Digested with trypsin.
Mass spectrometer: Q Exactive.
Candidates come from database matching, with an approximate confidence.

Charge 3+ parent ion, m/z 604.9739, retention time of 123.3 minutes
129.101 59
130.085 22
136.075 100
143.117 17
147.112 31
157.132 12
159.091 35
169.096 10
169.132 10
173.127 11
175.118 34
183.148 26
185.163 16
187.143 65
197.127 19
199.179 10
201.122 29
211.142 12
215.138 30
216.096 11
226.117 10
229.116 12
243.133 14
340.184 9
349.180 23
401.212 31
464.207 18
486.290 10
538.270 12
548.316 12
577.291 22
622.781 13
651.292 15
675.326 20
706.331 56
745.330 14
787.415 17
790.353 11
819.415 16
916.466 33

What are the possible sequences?
ELLNTYYPIEIDSSR, probability 99%

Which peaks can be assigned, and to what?
immonium Y 136.075, y1 175.118, int PI-CO 183.148, int ID-CO 201.122, int PI 211.142, a2 215.138, int NT 216.096, int ID 229.116, b2 243.133, int PIE 340.184, y3 349.180, y4 464.207, y5 577.291, y6 706.331, y7 819.415, y8 916.466
Probably mixed in: TIEDAIAVLSTGPEDLDHHPER, charge 4, m/z 604.55; its peaks: y3 401.212, y4 538.270, y5 675.326, y6 790.353